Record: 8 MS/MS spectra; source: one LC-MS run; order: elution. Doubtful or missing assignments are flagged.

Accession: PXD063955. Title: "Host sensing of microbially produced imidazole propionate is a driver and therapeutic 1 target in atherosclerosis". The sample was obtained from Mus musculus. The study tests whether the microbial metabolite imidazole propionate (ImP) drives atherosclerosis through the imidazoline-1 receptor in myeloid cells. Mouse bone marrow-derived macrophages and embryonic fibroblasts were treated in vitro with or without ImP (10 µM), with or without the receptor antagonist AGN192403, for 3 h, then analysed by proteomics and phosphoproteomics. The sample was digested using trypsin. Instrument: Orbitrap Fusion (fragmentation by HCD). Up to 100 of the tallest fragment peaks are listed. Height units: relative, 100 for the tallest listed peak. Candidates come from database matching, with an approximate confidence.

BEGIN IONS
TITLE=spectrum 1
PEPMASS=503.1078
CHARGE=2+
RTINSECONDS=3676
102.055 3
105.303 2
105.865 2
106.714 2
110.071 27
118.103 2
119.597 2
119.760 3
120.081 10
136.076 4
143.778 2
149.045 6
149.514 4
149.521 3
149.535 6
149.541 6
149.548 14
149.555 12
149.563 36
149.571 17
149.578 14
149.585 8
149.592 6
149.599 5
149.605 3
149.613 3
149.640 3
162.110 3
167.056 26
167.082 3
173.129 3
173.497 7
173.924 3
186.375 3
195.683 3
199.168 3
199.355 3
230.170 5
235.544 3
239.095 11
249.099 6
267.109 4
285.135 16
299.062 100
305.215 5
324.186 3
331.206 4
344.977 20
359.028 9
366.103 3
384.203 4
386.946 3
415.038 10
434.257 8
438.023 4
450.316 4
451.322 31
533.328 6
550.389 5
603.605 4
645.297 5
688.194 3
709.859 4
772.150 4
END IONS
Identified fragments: -
Matches: none found
Measured neutral mass: 1004.201 Da

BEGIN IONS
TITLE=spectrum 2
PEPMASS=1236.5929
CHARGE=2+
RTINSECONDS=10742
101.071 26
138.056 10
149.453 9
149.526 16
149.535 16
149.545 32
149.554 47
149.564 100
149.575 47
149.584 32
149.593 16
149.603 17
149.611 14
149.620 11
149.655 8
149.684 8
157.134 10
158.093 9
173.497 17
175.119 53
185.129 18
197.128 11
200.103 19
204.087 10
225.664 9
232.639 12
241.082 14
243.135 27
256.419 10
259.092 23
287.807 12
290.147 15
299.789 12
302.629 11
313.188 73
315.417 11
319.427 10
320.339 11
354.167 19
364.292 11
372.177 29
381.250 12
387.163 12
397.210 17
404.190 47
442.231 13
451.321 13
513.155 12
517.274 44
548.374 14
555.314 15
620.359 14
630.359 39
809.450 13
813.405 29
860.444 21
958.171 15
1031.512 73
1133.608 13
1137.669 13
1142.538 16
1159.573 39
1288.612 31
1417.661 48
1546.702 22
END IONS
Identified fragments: -
Matches: none found
Measured neutral mass: 2471.171 Da

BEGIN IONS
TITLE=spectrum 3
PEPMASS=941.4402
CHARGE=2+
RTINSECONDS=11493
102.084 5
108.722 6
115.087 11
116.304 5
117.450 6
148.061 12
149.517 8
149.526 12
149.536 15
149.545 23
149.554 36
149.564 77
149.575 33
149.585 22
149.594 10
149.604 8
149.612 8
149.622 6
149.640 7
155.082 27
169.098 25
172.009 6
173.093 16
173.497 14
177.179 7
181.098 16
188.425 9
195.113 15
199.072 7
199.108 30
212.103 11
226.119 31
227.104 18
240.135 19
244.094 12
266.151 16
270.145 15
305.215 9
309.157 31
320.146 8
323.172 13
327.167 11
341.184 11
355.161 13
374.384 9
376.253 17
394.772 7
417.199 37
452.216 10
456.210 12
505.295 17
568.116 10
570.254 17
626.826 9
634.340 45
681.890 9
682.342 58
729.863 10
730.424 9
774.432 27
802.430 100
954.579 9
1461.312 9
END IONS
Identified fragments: -
Matches: unidentified
Measured neutral mass: 1880.866 Da

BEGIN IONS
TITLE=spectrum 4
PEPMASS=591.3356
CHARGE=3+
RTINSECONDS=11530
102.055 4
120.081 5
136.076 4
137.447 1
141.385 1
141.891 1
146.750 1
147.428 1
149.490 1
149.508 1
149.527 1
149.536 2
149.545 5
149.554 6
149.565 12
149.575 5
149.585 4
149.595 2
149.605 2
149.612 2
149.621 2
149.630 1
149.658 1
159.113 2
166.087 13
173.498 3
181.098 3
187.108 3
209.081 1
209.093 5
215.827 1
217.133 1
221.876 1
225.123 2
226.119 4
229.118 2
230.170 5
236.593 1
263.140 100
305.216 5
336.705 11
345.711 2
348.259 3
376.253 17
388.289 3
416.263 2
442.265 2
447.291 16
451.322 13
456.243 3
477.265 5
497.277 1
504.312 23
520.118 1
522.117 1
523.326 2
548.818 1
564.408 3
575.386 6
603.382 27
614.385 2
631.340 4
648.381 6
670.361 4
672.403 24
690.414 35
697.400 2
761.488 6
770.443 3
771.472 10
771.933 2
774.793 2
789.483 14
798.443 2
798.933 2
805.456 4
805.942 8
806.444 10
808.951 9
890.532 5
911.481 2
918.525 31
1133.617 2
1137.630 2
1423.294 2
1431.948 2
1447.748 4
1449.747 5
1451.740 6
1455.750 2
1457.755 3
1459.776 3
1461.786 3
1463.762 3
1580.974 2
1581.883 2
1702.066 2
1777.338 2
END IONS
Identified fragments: -
Matches: none found
Measured neutral mass: 1770.985 Da

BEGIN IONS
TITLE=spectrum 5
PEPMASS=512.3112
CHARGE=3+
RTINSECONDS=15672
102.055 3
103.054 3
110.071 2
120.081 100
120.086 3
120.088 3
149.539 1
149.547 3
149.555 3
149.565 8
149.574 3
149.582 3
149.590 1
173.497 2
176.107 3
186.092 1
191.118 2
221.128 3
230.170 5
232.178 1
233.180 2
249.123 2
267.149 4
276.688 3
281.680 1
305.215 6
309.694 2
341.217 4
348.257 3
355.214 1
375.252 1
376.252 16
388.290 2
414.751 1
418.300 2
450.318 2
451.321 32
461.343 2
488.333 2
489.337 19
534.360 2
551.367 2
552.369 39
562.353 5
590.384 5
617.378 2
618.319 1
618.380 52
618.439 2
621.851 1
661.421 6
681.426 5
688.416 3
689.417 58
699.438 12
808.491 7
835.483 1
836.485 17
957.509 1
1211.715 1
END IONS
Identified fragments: -
Matches: unidentified
Measured neutral mass: 1533.912 Da

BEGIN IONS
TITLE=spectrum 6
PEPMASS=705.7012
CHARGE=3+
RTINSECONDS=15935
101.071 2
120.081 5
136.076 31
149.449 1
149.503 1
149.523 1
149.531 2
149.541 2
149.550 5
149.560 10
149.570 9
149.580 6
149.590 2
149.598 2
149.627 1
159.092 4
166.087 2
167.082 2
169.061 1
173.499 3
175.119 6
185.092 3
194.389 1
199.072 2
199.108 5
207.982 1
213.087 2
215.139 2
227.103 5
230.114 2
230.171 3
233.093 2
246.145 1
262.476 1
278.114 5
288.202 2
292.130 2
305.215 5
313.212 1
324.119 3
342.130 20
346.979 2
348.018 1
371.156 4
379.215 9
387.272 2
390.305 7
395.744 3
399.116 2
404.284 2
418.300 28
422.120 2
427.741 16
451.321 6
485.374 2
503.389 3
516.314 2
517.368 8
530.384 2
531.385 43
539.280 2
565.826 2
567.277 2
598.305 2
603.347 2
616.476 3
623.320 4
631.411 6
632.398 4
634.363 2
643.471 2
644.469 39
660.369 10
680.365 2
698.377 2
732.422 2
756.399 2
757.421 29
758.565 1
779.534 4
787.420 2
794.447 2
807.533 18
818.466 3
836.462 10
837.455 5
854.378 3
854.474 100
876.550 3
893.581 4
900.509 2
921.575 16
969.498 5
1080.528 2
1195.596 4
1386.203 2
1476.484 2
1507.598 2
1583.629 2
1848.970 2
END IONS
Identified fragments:
- imm(Q), 101.07
- y1, 175.12
- cleaved tag, 305.22
- int(APSD), 371.16
- y7(2+), 379.22
- y3, 387.27
- a1, 390.31
- b1, 418.30
- y8(2+), 427.74
- y5, 603.35
- y6, 660.37
- y7, 757.42
- y8-18, 836.46
- y8-17, 837.46
- y8, 854.47
- y10-17, 1080.53
Matches: {"(+304.21)-ITEAPSDDQPPGTDLVR": "tentative"}
Measured neutral mass: 2114.082 Da
Apparently also in the isolation window: (+304.21)-LLIYNPEDPPGSEVLR (3+, m/z 706.06): y2 288.20, y4 516.31, b2 531.39, b3 644.47, b4 807.53, b5 921.58, y9 969.50, y11 1195.60

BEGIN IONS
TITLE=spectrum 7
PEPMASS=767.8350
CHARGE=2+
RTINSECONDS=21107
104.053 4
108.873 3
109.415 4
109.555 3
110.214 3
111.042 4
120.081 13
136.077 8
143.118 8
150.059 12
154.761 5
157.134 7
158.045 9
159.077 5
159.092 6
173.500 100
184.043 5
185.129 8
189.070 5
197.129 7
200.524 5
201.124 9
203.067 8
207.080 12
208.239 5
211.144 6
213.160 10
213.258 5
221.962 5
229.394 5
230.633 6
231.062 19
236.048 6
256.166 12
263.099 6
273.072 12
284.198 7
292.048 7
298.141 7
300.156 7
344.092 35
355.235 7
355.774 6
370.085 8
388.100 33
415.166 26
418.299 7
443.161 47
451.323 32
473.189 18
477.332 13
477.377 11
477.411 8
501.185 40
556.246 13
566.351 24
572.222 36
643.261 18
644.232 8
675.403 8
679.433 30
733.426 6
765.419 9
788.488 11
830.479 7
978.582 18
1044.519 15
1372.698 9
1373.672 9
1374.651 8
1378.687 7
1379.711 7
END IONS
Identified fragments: -
Matches: unknown
Measured neutral mass: 1533.655 Da

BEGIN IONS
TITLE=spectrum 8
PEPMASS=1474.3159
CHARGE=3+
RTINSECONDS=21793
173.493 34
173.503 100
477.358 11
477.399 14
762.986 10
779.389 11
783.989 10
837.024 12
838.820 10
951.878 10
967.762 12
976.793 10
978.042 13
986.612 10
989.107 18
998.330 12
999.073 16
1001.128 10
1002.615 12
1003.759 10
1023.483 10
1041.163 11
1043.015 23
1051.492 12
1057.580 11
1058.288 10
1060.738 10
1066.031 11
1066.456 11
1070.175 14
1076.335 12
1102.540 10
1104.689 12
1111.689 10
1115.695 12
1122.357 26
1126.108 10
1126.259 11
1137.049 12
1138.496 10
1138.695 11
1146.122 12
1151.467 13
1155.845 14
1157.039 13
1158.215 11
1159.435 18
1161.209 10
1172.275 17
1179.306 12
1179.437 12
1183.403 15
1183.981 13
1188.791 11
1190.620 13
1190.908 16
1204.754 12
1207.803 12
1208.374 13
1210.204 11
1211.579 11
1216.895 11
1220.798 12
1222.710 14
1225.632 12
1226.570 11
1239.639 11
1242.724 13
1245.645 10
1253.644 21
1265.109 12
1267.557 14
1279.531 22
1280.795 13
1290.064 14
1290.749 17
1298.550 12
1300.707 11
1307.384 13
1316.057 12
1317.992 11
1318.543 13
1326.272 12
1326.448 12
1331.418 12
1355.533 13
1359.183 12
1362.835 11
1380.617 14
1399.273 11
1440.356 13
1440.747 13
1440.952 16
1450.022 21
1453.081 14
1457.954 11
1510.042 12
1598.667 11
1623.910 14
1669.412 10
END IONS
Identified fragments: -
Matches: unidentified
Measured neutral mass: 4419.926 Da